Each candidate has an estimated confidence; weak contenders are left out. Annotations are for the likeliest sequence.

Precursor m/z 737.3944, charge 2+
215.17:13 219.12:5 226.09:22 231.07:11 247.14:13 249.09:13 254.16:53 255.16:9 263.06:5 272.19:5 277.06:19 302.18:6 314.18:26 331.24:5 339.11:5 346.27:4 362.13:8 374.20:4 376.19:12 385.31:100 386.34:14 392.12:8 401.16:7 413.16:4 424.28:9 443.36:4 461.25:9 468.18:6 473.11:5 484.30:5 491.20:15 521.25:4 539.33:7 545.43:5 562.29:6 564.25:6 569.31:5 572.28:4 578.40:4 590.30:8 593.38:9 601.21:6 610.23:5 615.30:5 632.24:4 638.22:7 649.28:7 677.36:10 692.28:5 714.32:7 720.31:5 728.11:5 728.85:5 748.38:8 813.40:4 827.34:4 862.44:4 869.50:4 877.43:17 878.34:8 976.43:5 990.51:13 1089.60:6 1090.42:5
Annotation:
m/z 231.07: y2
m/z 249.09: a2
m/z 277.06: b2
m/z 374.20: b3-H2O
m/z 385.31: y4
m/z 386.34: y4 isotope
m/z 392.12: b3
m/z 484.30: y5
m/z 521.25: b4
m/z 578.40: b5
m/z 649.28: a6
m/z 677.36: b6
m/z 748.38: b7
m/z 877.43: b8
m/z 878.34: b8 isotope
m/z 990.51: b9
m/z 1089.60: b10
m/z 1090.42: b10 isotope
Ranking: {"YIDEGVAELVPGVL": 0.99}
Modified residues: none; Error: -1.4 ppm; Matched intensity: 41%; Cleavages seen: 10 of 13; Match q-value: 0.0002; Organism: Arabidopsis thaliana; Peptide ends: one end was not made by the enzyme; Order not shown by the fragments: Y1-I2, P11-G12, V13-L14

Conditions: Organism: Arabidopsis thaliana. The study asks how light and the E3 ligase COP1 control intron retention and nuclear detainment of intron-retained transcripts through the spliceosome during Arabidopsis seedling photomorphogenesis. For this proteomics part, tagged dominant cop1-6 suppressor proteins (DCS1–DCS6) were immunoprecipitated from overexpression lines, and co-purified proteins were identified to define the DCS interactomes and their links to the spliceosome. Sample details: genotype: DCS6 overexpression (YFP tag); treatment: immunoprecipitation bait DCS6 (YFP tag). Protease used: trypsin. The measurements used Orbitrap Fusion as the mass spectrometer and HCD for fragmentation. MS2 resolution: low (0.5 m/z tolerance).